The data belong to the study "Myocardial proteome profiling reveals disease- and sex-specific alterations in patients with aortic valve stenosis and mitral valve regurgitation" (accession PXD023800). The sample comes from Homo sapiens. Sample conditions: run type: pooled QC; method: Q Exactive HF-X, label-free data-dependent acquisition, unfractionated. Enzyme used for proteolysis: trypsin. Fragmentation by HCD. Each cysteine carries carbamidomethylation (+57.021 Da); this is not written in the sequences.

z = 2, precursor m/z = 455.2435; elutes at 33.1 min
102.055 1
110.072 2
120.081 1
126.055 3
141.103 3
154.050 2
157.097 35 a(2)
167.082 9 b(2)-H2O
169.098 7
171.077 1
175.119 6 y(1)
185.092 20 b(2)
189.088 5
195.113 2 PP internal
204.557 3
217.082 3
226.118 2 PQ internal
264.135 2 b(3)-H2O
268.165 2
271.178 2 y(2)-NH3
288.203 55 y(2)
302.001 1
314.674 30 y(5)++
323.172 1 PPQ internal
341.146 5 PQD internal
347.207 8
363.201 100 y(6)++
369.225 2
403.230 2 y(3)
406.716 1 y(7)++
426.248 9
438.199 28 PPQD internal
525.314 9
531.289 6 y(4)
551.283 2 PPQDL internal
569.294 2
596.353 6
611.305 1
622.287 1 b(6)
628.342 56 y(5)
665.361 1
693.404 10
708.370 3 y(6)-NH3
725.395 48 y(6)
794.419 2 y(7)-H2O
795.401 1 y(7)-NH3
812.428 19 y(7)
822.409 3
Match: PSPPQDLR, very strong, 99%
Mods: none
Theoretical neutral mass: 908.4716 Da
Bond coverage: 7 of 7
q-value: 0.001
Species: Homo sapiens
Precursor neutral mass: 908.472 Da